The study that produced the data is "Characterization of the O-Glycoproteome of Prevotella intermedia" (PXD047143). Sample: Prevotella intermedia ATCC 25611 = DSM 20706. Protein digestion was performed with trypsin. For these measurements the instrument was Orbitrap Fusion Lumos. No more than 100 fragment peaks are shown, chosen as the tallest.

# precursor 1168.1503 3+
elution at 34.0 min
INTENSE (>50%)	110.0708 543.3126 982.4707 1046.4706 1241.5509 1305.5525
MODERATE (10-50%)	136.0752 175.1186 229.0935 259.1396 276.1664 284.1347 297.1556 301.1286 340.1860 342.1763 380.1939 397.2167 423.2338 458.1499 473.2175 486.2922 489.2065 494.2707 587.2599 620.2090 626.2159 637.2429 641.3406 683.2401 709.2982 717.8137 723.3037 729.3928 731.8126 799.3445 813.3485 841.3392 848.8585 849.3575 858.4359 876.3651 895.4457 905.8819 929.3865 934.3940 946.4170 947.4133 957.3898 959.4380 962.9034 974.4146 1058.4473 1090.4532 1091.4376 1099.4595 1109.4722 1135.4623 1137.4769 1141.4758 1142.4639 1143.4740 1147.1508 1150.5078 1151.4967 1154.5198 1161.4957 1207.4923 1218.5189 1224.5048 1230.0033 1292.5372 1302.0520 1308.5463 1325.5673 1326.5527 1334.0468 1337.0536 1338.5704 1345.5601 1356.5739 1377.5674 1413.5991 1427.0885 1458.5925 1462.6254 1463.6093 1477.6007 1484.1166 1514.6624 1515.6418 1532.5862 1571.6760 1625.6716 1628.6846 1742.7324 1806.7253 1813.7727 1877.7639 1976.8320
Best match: IGGNMNYSHYSTHYANGGTGDSGDSGNM(+15.99)FAFTR 0.75
Interpreted peaks: y1 (175.1186) | y2 (276.1664) | y3 (423.2338) | y4 (494.2707) | y5 (641.3406) | y8 (959.4380) | y9 (1046.4706) | y10 (1161.4957) | y11 (1218.5189) | y12 (1305.5525) | y14 (1477.6007) | y18 (1806.7253) | y19 (1877.7639) | y27++ (1458.5925) | b4 (342.1763) | b5 (473.2175) | b6 (587.2599) | b9 (974.4146) | b10 (1137.4769) | b11 (1224.5048) | b12 (1325.5673) | b13 (1462.6254) | b13++ (731.8126) | b14 (1625.6716) | b14++ (813.3485) | b15++ (848.8585) | b16++ (905.8819) | b17++ (934.3940) | b18++ (962.9034) | b21++ (1099.4595) | y2-NH3 (259.1396) | y8-CH4SO (895.4457) | y9-CH4SO (982.4707) | y11-CH4SO (1154.5198) | y12-CH4SO (1241.5509) | y13-CH4SO (1356.5739) | y14-CH4SO (1413.5991) | y16-CH4SO (1571.6760) | y17-CH4SO (1628.6846) | y18-CH4SO (1742.7324) | y19-CH4SO (1813.7727) | y20-CH4SO (1976.8320) | b9-NH3 (957.3898) | b11-NH3 (1207.4923) | b13-NH3++ (723.3037) | b21-H2O++ (1090.4532) | a9 (946.4170) | int GGN (229.0935) | int HY (301.1286) | int HYST (489.2065) | imm H (110.0708) | imm Y (136.0752) | b15++ iso1 (849.3575)